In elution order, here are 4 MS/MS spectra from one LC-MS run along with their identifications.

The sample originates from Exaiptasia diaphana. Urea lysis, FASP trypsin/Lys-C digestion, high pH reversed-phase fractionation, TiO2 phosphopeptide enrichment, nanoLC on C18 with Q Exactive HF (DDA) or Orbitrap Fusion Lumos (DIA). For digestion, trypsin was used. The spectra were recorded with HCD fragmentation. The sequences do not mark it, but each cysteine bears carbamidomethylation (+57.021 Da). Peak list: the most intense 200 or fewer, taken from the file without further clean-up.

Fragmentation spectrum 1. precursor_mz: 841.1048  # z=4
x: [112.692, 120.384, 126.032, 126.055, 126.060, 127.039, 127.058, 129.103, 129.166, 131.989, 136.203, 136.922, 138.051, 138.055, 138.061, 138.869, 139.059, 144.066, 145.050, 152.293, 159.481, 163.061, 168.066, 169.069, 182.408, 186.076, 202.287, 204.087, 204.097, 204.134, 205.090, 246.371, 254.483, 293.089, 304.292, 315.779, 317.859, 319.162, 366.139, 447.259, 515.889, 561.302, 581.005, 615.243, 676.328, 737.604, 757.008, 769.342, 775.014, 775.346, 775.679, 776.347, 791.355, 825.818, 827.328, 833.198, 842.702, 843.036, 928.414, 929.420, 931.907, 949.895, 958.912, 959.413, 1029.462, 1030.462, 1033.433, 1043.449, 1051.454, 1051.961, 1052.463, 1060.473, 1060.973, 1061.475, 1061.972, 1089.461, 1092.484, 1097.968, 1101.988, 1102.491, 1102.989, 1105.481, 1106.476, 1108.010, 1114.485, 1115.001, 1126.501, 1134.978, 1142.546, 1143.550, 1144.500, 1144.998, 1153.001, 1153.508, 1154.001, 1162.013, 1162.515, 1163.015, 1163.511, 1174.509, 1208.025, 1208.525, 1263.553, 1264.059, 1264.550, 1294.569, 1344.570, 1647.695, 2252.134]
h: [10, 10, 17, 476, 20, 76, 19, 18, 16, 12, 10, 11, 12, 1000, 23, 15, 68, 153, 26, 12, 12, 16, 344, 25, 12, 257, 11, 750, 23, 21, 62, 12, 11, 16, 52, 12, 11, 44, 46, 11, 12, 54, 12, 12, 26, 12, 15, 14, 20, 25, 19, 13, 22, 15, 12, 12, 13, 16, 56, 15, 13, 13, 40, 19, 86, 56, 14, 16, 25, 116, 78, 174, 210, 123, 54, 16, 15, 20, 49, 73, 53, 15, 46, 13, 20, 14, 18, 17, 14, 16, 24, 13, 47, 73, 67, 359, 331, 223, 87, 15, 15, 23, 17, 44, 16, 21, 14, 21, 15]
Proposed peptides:
* KEEMNNTMITHDDNKDGK, glycosylated (about 1241 Da of glycan, composition uncertain) (prob. 90%)
Explained peaks:
129.103,y1-H2O
138.055,HexNAc fragment
139.059,HexNAc fragment M+1
144.066,HexNAc fragment
168.066,HexNAc-2H2O
169.069,HexNAc-2H2O M+1
186.076,HexNAc-H2O
204.087,HexNAc
204.134,y2
205.090,HexNAc M+1
319.162,y3
366.139,HexHexNAc
447.259,y4
561.302,y5
615.243,b5-NH3
676.328,y6
775.014,Y1 3+
775.346,Y1 3+ M+1
775.679,Y1 3+ M+2
791.355,y7
928.414,y8
929.420,y8 M+1
931.907,y16 2+
958.912,b16 2+
959.413,b16 2+ M+1
1029.462,y9
1030.462,y9 M+1
1060.473,Y0 2+
1060.973,Y0 2+ M+1
1061.475,Y0 2+ M+2
1061.972,Y0 2+ M+3
1142.546,y10
1143.550,y10 M+1
1162.013,Y1 2+
1162.515,Y1 2+ M+1
1163.015,Y1 2+ M+2
1163.511,Y1 2+ M+3
1263.553,Y2 2+
1264.059,Y2 2+ M+1
1264.550,Y2 2+ M+2
1344.570,Y3 2+

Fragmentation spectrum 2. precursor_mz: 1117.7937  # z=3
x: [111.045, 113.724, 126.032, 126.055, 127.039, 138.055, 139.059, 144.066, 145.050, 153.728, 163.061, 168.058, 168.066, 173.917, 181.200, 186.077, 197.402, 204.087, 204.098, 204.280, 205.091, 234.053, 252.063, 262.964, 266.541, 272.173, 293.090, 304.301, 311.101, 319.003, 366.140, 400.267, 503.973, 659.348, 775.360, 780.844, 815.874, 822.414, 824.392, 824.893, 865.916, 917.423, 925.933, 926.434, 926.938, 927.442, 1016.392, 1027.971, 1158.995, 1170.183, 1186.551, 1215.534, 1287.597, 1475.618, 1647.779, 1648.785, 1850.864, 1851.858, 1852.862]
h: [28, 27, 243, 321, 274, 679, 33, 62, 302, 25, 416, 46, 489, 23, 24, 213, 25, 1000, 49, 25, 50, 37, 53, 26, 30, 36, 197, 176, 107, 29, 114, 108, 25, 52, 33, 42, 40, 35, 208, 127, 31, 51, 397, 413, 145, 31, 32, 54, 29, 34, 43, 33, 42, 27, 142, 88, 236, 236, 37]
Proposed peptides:
* VN[Glycan:HexNAc2Hex8]FTNSYYGSDKPR picked at isotope +1 (prob. 90%)
Explained peaks:
138.055,HexNAc fragment
139.059,HexNAc fragment M+1
144.066,HexNAc fragment
168.066,HexNAc-2H2O
186.077,HexNAc-H2O
204.087,HexNAc
205.091,HexNAc M+1
272.173,y2
366.140,HexHexNAc
400.267,y3
659.348,y6
822.414,y7
824.392,Y0 2+
824.893,Y0 2+ M+1
925.933,Y1 2+
926.434,Y1 2+ M+1
926.938,Y1 2+ M+2
927.442,Y1 2+ M+3
1186.551,y10
1287.597,y11
1647.779,Y0
1648.785,Y0 M+1
1850.864,Y1
1851.858,Y1 M+1
1852.862,Y1 M+2

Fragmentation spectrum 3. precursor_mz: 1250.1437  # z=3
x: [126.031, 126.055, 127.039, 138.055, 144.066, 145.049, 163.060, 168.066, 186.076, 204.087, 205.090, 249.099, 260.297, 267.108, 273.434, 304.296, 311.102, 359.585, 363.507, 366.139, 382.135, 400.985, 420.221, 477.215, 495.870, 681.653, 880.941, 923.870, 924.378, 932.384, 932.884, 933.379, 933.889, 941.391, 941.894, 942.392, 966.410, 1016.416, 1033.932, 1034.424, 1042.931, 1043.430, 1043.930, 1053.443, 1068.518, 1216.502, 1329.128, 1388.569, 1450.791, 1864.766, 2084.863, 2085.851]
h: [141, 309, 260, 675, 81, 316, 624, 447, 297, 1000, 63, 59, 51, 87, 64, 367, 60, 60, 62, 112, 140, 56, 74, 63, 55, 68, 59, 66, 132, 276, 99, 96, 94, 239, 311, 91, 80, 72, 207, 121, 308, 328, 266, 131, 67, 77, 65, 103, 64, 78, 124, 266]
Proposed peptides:
* EHDLGN[Glycan:HexNAc2Hex9]YSCEAWSSAR picked at isotope +2 (prob. 90%)
Explained peaks:
138.055,HexNAc fragment
144.066,HexNAc fragment
168.066,HexNAc-2H2O
186.076,HexNAc-H2O
204.087,HexNAc
205.090,HexNAc M+1
249.099,b2-H2O
267.108,b2
366.139,HexHexNAc
382.135,b3
420.221,y4
477.215,b4-H2O
941.391,Y0 2+
941.894,Y0 2+ M+1
942.392,Y0 2+ M+2
966.410,y8
1042.931,Y1 2+
1043.430,Y1 2+ M+1
1043.930,Y1 2+ M+2
1053.443,y9
1216.502,y10
2084.863,Y1
2085.851,Y1 M+1

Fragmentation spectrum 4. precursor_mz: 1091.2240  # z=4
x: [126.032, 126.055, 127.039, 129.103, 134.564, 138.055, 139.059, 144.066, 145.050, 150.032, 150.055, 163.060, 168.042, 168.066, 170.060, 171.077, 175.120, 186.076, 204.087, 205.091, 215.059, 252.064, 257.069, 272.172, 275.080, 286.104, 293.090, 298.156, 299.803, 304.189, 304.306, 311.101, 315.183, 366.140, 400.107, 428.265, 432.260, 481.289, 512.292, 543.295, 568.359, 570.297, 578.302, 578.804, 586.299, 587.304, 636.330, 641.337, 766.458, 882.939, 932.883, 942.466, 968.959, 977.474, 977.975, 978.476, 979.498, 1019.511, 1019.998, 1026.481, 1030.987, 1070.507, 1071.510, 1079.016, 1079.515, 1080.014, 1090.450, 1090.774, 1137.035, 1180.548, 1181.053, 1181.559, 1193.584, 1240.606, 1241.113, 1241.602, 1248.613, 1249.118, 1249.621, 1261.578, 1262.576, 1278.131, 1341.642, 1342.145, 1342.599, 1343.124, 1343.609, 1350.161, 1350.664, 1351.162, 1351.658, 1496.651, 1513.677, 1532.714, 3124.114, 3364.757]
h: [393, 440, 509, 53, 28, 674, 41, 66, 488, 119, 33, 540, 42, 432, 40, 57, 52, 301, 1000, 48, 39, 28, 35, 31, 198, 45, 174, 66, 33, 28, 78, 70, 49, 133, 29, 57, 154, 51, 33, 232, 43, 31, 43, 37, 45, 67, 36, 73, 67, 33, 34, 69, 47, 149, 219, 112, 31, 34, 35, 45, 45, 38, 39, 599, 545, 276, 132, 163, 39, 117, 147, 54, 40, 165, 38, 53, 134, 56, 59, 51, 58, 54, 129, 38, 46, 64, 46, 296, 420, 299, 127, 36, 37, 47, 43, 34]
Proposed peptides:
* WKIDPPQNIYGN[Glycan:HexNAc2Hex9]QSVDESHIR picked at isotope +1 (prob. 90%)
Explained peaks:
138.055,HexNAc fragment
139.059,HexNAc fragment M+1
144.066,HexNAc fragment
168.066,HexNAc-2H2O
175.120,y1
186.076,HexNAc-H2O
204.087,HexNAc
205.091,HexNAc M+1
298.156,b2-NH3
315.183,b2
366.140,HexHexNAc
428.265,b3
512.292,y4
543.295,b4
641.337,y5
942.466,y8
968.959,y17-NH3 2+
977.474,y17 2+
977.975,y17 2+ M+1
978.476,y17 2+ M+2
979.498,b8
1026.481,y18-NH3 2+
1070.507,y9
1071.510,y9 M+1
1248.613,Y0 2+
1249.118,Y0 2+ M+1
1249.621,Y0 2+ M+2
1350.161,Y1 2+
1350.664,Y1 2+ M+1
1351.162,Y1 2+ M+2
1351.658,Y1 2+ M+3
1532.714,Y3 2+